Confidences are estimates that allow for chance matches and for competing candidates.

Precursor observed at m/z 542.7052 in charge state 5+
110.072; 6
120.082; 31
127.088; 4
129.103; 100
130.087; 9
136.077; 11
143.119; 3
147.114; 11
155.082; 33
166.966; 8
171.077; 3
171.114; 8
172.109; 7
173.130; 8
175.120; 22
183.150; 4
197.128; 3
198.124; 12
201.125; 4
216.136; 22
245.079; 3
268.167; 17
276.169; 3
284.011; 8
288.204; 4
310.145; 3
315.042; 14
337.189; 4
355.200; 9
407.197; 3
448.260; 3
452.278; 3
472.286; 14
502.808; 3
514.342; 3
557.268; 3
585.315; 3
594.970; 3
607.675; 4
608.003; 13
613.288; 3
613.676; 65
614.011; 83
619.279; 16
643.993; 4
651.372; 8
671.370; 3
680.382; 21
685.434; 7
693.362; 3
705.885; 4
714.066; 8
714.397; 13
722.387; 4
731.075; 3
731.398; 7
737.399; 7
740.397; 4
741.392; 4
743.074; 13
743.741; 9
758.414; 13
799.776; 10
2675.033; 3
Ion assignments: 175.120 -> y1+ +R, 276.169 -> y2+ +T, 472.286 -> y4+ +PV, 452.278 -> y7++ +FKR, 502.808 -> y8++ +T, 613.676 -> y15+++, 651.372 -> y16+++ +I, 680.382 -> y17+++ +S, 714.066 -> y18+++ +T, 743.074 -> y19+++ +S, 799.776 -> y21+++ +GL, 216.136 -> b2+ +SK, 671.370 -> b7+, 758.414 -> b8+ +S, 198.124 -> b2-H2O+, 740.397 -> b8-H2O+, 268.167 -> int PGL, 355.200 -> int PGLS, 120.082 -> imm F, 136.077 -> imm Y, 614.011 -> y15+++ isotope, 714.397 -> y18+++ isotope
Proposed peptide: SKPGLSTSIPLRMSSYTFKRPVTR
Match probability: 98%
Mods: none; Formula: C120H201N35O34S; Theoretical neutral mass: 2708.4796 Da; Precursor error: +3.7 ppm; From protein: Methyl-CpG-binding domain protein 3-like 1 (MBD3L1, Q8WWY6); Order not shown by the fragments: S1-K2, G4-L5, P10-Y16, F18-R20, P21-V22

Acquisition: This sample is of Homo sapiens origin. Proteins were subjected to digestion with trypsin. Method used for fragmentation: HCD.